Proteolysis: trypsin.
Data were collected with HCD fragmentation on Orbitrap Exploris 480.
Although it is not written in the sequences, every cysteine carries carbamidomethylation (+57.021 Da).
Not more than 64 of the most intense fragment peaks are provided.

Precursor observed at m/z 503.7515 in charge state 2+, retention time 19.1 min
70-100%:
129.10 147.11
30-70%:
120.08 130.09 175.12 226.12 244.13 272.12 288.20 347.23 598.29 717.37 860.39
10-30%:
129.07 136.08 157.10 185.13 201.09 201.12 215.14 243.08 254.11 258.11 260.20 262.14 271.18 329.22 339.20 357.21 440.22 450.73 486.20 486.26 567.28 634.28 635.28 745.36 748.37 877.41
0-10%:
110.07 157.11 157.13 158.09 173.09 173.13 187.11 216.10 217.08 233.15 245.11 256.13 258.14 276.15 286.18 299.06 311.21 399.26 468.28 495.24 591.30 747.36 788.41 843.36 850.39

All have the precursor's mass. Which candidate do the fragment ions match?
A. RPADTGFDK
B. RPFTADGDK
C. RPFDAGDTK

RPADTGFDK, option A. Series b and y, matched ions: 8 for A, 5 for B and 3 for C.

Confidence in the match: 99%
Annotation: 120.08 is immonium F | 129.10 is y1-H2O | 130.09 is y1-NH3 | 147.11 is y1 | 244.13 is y2-H2O | 245.11 is y2-NH3 | 262.14 is y2 | 440.22 is b4 | 495.24 is parent-NH3++ | 567.28 is y5 | 598.29 is b6 | 717.37 is a7 | 745.36 is b7 | 843.36 is b8-NH3 | 850.39 is y8 | 860.39 is b8